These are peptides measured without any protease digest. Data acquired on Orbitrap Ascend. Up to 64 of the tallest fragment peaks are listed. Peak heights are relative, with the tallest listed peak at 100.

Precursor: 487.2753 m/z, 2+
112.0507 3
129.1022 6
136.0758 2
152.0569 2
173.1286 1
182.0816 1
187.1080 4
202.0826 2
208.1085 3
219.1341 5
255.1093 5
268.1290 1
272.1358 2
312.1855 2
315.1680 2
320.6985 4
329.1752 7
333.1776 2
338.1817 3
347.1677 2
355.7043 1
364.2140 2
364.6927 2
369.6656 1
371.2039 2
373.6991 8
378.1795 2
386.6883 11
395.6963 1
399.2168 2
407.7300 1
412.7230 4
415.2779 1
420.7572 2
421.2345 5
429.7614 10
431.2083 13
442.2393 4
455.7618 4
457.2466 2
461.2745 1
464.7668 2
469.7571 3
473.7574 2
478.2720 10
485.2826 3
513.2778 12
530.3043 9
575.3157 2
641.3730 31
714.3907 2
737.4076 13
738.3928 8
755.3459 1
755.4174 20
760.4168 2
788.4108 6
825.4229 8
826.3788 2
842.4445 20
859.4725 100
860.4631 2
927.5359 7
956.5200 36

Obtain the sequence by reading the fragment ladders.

Precursor m/z 487.2753 at 2+ works out to 972.536 Da neutral mass.

Reading from the C-terminal end, the y series starts at water plus a proton (19.018):
y2 219.1341: +200.1163 = tentatively L/I + S, or T + V, order unknown
y3 333.1776: +114.0435 = N
y4 461.2745: +128.0969 = K
Between the last y ion and the whole peptide (MH+): 512.27 = a gap of unknown composition

b series, N-terminal residue first, counted from a proton (1.007):
b2 272.1358: +271.1285 = tentatively D + R, order unknown
b3 371.2039: +99.0681 = V
b4 442.2393: +71.0354 = A
b5 513.2778: +71.0385 = A
b6 641.3730: +128.0952 = K
b7 755.4174: +114.0444 = N
b8 842.4445: +87.0271 = S
Whole peptide (MH+, less water) minus the last b ion: 113.09 = L/I

What the steps support is <271.1285>VAAKNSL; they leave the rest open. L = Leu or Ile.

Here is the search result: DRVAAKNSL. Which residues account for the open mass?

- DR: calculated 271.128, observed 271.1285
The peptide's calculated mass is 972.535 Da.

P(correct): 99%
Labelled peaks: 219.1341 y(2); 255.1093 b(2)-NH3; 272.1358 b(2); 312.1855 b(6)-H2O++; 315.1680 y(3)-H2O; 333.1776 y(3); 371.2039 b(3); 412.7230 b(8)-H2O++; 420.7572 y(8)-H2O++; 429.7614 y(8)++; 442.2393 b(4); 461.2745 y(4); 478.2720 p-H2O++; 485.2826 a(5); 513.2778 b(5); 641.3730 b(6); 737.4076 b(7)-H2O; 738.3928 b(7)-NH3; 755.4174 b(7); 825.4229 b(8)-NH3; 842.4445 b(8)